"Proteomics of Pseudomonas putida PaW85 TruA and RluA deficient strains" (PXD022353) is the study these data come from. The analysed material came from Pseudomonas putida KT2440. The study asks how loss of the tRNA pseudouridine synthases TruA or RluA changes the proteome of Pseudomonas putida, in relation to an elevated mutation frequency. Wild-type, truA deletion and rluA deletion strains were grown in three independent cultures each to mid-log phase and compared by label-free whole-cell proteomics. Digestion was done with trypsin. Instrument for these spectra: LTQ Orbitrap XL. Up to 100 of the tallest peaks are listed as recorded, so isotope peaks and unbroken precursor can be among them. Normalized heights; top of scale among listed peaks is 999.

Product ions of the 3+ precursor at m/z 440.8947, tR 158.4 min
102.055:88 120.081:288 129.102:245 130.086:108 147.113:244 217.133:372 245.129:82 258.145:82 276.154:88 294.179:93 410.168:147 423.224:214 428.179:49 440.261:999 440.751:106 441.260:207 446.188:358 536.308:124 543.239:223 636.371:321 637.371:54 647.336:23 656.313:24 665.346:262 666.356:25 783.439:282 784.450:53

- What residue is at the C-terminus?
  K = lysine.

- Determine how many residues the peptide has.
  11 residues long.

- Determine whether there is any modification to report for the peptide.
  Yes. To be listed: deamidation on N2.

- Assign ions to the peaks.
  102.06 is Imm-E | 120.08 is Imm-F | 129.10 is y1-H2O+ | 130.09 is y1-NH3+ | 147.11 is y1+ | 258.15 is y2-H2O+ | 276.15 is y2+ | 423.22 is y3+ | 428.18 is b4-H2O+ | 446.19 is b4+ | 536.31 is y4+ | 543.24 is b5+ | 647.34 is y5-H2O+ | 656.31 is b6+ | 665.35 is y5+

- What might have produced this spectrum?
  KN(+0.98)SDPLEIFEK
How sure: fairly high

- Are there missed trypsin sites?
  1 altogether: after K1.

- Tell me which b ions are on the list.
  b4, b5 and b6.